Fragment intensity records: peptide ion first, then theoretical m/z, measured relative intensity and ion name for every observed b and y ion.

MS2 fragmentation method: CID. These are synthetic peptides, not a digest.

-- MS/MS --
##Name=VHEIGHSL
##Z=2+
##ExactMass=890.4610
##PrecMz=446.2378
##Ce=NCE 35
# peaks
132.102:1 <y(1)>,
207.111:1 <y(4)++>,
219.134:18 <y(2)>,
237.135:100 <b(2)>,
240.134:1 <b(4)++>,
328.174:1 <y(6)++>,
337.174:27 <b(6)++>,
356.193:4 <y(3)>,
366.177:36 <b(3)>,
380.690:70 <b(7)++>,
396.704:95 <y(7)++>,
413.214:11 <y(4)>,
479.261:8 <b(4)>,
526.298:24 <y(5)>,
536.283:4 <b(5)>,
655.341:97 <y(6)>,
673.342:24 <b(6)>,
760.374:1 <b(7)>,
792.400:2 <y(7)>

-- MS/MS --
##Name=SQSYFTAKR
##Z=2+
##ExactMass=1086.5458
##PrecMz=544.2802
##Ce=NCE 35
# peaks
175.119:7 <y(1)>,
216.098:27 <b(2)>,
238.153:1 <y(4)++>,
303.130:14 <b(3)>,
303.214:14 <y(2)>,
311.687:2 <y(5)++>,
374.251:8 <y(3)>,
393.219:3 <y(6)++>,
436.735:47 <y(7)++>,
457.224:2 <b(8)++>,
466.193:3 <b(4)>,
475.299:23 <y(4)>,
500.764:9 <y(8)++>,
613.262:3 <b(5)>,
622.367:43 <y(5)>,
714.309:1 <b(6)>,
785.346:39 <b(7)>,
785.430:39 <y(6)>,
872.462:100 <y(7)>,
913.441:4 <b(8)>,
1000.521:1 <y(8)>

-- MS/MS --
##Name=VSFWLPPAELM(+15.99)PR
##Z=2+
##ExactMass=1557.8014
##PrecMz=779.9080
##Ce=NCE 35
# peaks
272.172:1 <y(2)>,
334.176:2 <b(3)>,
415.215:1 <y(7)++>,
419.207:1 <y(3)>,
463.742:7 <y(8)++>,
520.255:4 <b(4)>,
520.284:4 <y(9)++>,
532.291:1 <y(4)>,
613.324:1 <y(10)++>,
633.340:29 <b(5)>,
661.334:1 <y(5)>,
686.858:1 <y(11)++>,
730.374:2 <y(12)++>,
730.392:2 <b(6)>,
732.371:1 <y(6)>,
827.445:1 <b(7)>,
829.424:3 <y(7)>,
898.482:1 <b(8)>,
926.476:100 <y(8)>,
1027.525:1 <b(9)>,
1039.560:8 <y(9)>,
1140.609:1 <b(10)>,
1225.640:1 <y(10)>,
1287.644:1 <b(11)>,
1372.708:1 <y(11)>,
1384.697:1 <b(12)>